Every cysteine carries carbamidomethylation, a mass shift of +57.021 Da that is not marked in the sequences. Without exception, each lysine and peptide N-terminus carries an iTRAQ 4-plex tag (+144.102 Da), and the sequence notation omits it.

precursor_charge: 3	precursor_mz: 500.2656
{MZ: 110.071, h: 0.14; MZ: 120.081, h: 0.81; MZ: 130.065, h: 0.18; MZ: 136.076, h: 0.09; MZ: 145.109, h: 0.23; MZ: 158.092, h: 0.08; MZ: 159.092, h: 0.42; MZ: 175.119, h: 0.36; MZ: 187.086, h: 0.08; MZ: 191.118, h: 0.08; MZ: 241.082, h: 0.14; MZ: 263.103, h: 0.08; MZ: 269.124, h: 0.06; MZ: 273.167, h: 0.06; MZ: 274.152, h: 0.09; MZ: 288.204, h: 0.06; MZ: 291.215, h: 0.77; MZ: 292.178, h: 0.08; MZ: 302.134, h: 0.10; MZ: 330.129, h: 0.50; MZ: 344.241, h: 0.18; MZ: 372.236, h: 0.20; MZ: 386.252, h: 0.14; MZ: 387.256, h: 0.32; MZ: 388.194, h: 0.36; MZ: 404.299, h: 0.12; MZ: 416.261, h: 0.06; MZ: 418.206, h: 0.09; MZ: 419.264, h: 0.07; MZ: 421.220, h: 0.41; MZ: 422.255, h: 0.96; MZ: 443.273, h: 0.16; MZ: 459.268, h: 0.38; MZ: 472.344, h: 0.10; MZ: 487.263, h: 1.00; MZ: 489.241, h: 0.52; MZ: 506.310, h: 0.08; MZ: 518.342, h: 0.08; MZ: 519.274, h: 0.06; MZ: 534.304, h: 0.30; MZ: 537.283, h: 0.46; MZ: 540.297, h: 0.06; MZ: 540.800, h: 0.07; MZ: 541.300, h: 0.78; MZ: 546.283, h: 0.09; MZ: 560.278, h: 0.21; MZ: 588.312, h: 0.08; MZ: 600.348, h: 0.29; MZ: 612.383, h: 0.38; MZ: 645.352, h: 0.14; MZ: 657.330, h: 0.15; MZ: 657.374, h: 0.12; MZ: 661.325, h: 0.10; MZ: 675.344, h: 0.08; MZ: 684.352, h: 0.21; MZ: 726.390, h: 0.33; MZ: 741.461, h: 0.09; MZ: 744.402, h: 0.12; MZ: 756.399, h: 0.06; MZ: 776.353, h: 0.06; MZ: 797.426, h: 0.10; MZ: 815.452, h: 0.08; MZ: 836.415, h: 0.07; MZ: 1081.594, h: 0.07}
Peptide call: ENVLGSAFDMK
Certainty: high, 99%
Chemical formula: C60[13C]6H107N15[15N]2O20S
Error: +0.6 ppm
Matched intensity: 45%
Taxon: Mus musculus
Neutral mass: 1497.775 Da
Order not fixed by the main ion series: none
Peaks accounted for:
{MZ: 110.071, h: 0.14, ion: unassigned; MZ: 120.081, h: 0.81, ion: immonium F; MZ: 130.065, h: 0.18, ion: unassigned; MZ: 136.076, h: 0.09, ion: unassigned; MZ: 145.109, h: 0.23, ion: tag ion; MZ: 158.092, h: 0.08, ion: unassigned; MZ: 159.092, h: 0.42, ion: unassigned; MZ: 175.119, h: 0.36, ion: unassigned; MZ: 187.086, h: 0.08, ion: unassigned; MZ: 191.118, h: 0.08, ion: unassigned; MZ: 241.082, h: 0.14, ion: unassigned; MZ: 263.103, h: 0.08, ion: internal FD; MZ: 269.124, h: 0.06, ion: unassigned; MZ: 273.167, h: 0.06, ion: unassigned; MZ: 274.152, h: 0.09, ion: b1; MZ: 288.204, h: 0.06, ion: unassigned; MZ: 291.215, h: 0.77, ion: y1; MZ: 292.178, h: 0.08, ion: unassigned; MZ: 302.134, h: 0.10, ion: unassigned; MZ: 330.129, h: 0.50, ion: unassigned; MZ: 344.241, h: 0.18, ion: unassigned; MZ: 372.236, h: 0.20, ion: unassigned; MZ: 386.252, h: 0.14, ion: unassigned; MZ: 387.256, h: 0.32, ion: unassigned; MZ: 388.194, h: 0.36, ion: b2; MZ: 404.299, h: 0.12, ion: unassigned; MZ: 416.261, h: 0.06, ion: unassigned; MZ: 418.206, h: 0.09, ion: unassigned; MZ: 419.264, h: 0.07, ion: unassigned; MZ: 421.220, h: 0.41, ion: unassigned; MZ: 422.255, h: 0.96, ion: y2; MZ: 443.273, h: 0.16, ion: unassigned; MZ: 459.268, h: 0.38, ion: a3; MZ: 472.344, h: 0.10, ion: unassigned; MZ: 487.263, h: 1.00, ion: b3; MZ: 489.241, h: 0.52, ion: unassigned; MZ: 506.310, h: 0.08, ion: unassigned; MZ: 518.342, h: 0.08, ion: unassigned; MZ: 519.274, h: 0.06, ion: y3-H2O; MZ: 534.304, h: 0.30, ion: unassigned; MZ: 537.283, h: 0.46, ion: y3; MZ: 540.297, h: 0.06, ion: unassigned; MZ: 540.800, h: 0.07, ion: unassigned; MZ: 541.300, h: 0.78, ion: unassigned; MZ: 546.283, h: 0.09, ion: unassigned; MZ: 560.278, h: 0.21, ion: unassigned; MZ: 588.312, h: 0.08, ion: unassigned; MZ: 600.348, h: 0.29, ion: b4; MZ: 612.383, h: 0.38, ion: unassigned; MZ: 645.352, h: 0.14, ion: unassigned; MZ: 657.330, h: 0.15, ion: unassigned; MZ: 657.374, h: 0.12, ion: b5; MZ: 661.325, h: 0.10, ion: unassigned; MZ: 675.344, h: 0.08, ion: unassigned; MZ: 684.352, h: 0.21, ion: y4; MZ: 726.390, h: 0.33, ion: b6-H2O; MZ: 741.461, h: 0.09, ion: unassigned; MZ: 744.402, h: 0.12, ion: b6; MZ: 756.399, h: 0.06, ion: unassigned; MZ: 776.353, h: 0.06, ion: unassigned; MZ: 797.426, h: 0.10, ion: b7-H2O; MZ: 815.452, h: 0.08, ion: unassigned; MZ: 836.415, h: 0.07, ion: unassigned; MZ: 1081.594, h: 0.07, ion: unassigned}

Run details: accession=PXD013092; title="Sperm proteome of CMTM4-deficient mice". This one is from Mus musculus. Sample details: material: sperm; itraq mix: Cmtm4 knockout and wild type. The digest was prepared with trypsin. Mass spectrometer: Q Exactive.